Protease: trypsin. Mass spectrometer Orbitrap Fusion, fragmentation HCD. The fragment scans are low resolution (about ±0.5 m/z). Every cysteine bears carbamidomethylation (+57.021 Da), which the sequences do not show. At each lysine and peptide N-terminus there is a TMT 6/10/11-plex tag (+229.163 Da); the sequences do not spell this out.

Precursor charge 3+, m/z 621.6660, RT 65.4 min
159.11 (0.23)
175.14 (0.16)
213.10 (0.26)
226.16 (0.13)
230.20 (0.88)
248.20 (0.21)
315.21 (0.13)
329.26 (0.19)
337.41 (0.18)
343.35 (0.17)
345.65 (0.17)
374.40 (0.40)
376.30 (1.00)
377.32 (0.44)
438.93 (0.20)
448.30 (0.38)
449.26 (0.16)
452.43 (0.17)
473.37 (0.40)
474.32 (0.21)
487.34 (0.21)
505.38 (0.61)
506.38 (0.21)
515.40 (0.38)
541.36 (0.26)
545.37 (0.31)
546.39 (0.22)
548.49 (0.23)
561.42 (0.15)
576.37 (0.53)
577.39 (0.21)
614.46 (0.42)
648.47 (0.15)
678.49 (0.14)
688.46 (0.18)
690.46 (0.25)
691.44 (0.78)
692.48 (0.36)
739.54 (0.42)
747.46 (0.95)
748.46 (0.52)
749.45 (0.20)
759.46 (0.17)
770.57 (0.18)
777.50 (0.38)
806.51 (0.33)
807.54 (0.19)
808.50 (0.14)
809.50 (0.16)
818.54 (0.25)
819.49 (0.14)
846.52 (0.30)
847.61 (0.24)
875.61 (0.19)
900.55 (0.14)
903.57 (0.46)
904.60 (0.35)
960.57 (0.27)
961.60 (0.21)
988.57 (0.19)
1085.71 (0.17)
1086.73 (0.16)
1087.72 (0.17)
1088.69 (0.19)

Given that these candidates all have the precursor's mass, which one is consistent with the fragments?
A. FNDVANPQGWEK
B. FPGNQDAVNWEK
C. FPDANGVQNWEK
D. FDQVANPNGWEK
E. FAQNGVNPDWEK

Choice E (FAQNGVNPDWEK).

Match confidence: secure, 99%
Fragment ions: {"y1": 376.30, "y2": 505.38, "y3": 691.44, "y4": 806.51, "y5": 903.57, "y5++": 452.43, "b2": 448.30, "b3": 576.37, "b4": 690.46, "b5": 747.46, "b6": 846.52, "b7": 960.57, "y2-H2O": 487.34, "a3": 548.49, "W immonium": 159.11, "y2 isotope": 506.38, "b3 isotope": 577.39, "y3 isotope": 692.48, "b5 isotope": 748.46, "y4 isotope": 807.54}